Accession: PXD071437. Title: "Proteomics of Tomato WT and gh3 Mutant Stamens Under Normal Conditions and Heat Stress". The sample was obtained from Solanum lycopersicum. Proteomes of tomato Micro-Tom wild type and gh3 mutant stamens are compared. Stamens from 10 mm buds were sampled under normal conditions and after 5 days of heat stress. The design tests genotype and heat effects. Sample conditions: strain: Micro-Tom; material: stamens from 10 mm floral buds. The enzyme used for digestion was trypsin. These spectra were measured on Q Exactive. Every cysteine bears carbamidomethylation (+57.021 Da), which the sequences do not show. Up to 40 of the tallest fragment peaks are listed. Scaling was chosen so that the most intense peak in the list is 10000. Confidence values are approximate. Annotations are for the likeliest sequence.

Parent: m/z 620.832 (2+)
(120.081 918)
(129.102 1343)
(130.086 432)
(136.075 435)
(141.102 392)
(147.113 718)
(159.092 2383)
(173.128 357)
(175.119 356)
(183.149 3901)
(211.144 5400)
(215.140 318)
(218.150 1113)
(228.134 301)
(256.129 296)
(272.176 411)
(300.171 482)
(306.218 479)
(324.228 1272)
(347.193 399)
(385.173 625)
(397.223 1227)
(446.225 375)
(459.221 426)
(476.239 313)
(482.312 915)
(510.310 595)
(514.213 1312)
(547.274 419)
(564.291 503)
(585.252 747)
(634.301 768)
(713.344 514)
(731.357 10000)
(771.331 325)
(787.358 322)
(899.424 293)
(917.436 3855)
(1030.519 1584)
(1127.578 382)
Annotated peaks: 129.102: y1-H2O+, 130.086: y1-NH3+, 147.113: y1+, 159.092: Imm-W, 183.149: a2+, 211.144: b2+, 218.150: y2+, 256.129: internal PSA, 272.176: internal LW-CO, 300.171: internal LW, 306.218: b3-H2O+, 324.228: b3+, 347.193: y3+, 385.173: internal PSAE, 397.223: internal PLW, 459.221: y8++, 476.239: y4+, 482.312: a4+, 510.310: b4+, 514.213: internal PSAEE, 547.274: y5+, 564.291: y10++, 585.252: internal PSAEEA, 634.301: y6+, 713.344: y7-H2O+, 731.357: y7+, 899.424: y8-H2O+, 917.436: y8+, 1030.519: y9+, 1127.578: y10+
Top candidate: LPLWPSAEEAK (99%)
Modifications: none; Formula: C58H89N13O17; Share of listed intensity explained: 91%; Bonds covered: 10 of 10; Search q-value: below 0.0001; Species: Solanum lycopersicum; Neutral mass: 1239.649 Da